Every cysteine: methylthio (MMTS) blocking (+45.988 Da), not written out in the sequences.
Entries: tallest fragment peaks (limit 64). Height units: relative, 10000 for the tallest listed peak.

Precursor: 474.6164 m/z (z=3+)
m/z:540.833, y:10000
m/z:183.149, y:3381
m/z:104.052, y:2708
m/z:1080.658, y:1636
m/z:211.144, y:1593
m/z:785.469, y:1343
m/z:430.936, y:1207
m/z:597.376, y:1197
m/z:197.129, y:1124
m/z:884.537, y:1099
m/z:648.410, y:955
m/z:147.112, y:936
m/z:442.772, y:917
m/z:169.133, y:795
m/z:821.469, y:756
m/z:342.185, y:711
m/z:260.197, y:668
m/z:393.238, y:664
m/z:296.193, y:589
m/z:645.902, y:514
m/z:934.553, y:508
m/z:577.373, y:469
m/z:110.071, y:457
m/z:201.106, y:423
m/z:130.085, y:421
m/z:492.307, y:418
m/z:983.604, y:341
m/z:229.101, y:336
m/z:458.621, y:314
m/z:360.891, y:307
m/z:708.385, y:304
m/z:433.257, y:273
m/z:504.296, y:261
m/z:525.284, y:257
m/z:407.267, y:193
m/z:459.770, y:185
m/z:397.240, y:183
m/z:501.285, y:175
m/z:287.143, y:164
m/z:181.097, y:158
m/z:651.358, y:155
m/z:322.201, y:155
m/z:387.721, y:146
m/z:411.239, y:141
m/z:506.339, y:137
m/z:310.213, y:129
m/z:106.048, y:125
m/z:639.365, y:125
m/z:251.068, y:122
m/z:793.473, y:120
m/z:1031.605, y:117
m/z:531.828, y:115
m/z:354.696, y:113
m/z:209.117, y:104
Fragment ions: {"147.112": "y(1)", "260.197": "y(2)", "577.373": "y(5)", "648.410": "y(6)", "785.469": "y(7)", "393.238": "y(7)²⁺", "884.537": "y(8)", "442.772": "y(8)²⁺", "983.604": "y(9)", "492.307": "y(9)²⁺", "1080.658": "y(10)", "540.833": "y(10)²⁺", "360.891": "y(10)³⁺", "597.376": "y(11)²⁺", "645.902": "y(12)²⁺", "430.936": "y(12)³⁺", "229.101": "b(2)", "342.185": "b(3)", "387.721": "b(7)²⁺", "525.284": "b(10)²⁺", "130.085": "y(1)-NH3", "201.106": "a(2)", "169.133": "int. PV-CO", "183.149": "int. PL-CO", "197.129": "int. PV", "211.144": "int. PL", "310.213": "int. LPV", "407.267": "int. PLPV", "433.257": "int. PVVH", "504.296": "int. PVVHA", "651.358": "int. PVVHAF", "104.052": "imm. M", "110.071": "imm. H"}
Leading candidate: MPLPVVHAFGILK, confident, 99%
Theoretical neutral mass: 1420.8265 Da; Precursor error: +0.6 ppm; Share of listed intensity explained: 88%; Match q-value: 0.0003; Source protein: fumarate hydratase (HPBE_LOCUS767, A0A183F3M4); Taxon: Heligmosomoides polygyrus; Measured neutral mass: 1420.827 Da; Order not shown by the fragments: F9-G10

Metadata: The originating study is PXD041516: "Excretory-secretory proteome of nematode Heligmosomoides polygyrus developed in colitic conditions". The analysed material came from Heligmosomoides polygyrus bakeri. The sample: material: excretory-secretory products; time: L4 stage (6 days post infection). Peptides were generated by digestion with trypsin. Spectra from LTQ Orbitrap Elite.